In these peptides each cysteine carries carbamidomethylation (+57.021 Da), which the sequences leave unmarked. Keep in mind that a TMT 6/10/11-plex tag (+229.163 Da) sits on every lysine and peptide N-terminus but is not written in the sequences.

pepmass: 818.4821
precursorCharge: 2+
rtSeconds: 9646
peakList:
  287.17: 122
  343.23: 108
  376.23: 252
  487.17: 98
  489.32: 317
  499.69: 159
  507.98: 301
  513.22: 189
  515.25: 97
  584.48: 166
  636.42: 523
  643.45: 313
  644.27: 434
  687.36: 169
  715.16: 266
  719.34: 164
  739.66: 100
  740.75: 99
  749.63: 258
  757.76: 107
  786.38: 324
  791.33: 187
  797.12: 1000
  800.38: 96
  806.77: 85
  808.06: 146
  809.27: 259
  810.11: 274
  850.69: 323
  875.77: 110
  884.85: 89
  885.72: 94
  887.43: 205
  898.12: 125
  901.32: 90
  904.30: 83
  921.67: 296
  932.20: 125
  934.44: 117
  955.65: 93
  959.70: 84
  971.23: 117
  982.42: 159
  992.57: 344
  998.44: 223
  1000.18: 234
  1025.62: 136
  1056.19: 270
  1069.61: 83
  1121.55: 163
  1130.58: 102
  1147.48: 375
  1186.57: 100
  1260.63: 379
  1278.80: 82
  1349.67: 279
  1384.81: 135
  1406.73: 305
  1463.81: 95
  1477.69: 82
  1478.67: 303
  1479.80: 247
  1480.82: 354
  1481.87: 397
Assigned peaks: 287.17 b1; 376.23 y1; 487.17 a3; 489.32 y2; 515.25 b3; 636.42 y3; 644.27 b4; 687.36 a5; 786.38 b6; 809.27 precursor-H2O²⁺; 850.69 y5; 887.43 b7; 921.67 y6; 982.42 b8-H2O; 992.57 y7; 1121.55 y8; 1147.48 b9; 1260.63 b10; 1349.67 y10
Leading candidate: GPMEAATLFLK
Confidence: 99%
Other possibilities: none
Modified residues: only the fixed ones
Chemical formula: C70[13C]8H128N14[15N]2O19S
Precursor mass error: +1.5 ppm
Explained intensity: 38%
Backbone bonds with an ion: 9 of 10
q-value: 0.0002
Protein: Antiviral innate immune response receptor RIG-I (RIGI, O95786)
Residues: 49-59
Organism: Homo sapiens

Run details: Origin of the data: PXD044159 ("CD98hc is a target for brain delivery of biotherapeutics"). The sample comes from Homo sapiens. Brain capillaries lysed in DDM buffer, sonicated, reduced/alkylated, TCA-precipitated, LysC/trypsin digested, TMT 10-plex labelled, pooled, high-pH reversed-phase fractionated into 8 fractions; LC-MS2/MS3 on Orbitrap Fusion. The enzyme used for digestion was trypsin. Instrument: Orbitrap Fusion, CID. Expect fragment mass errors of up to 0.5 m/z.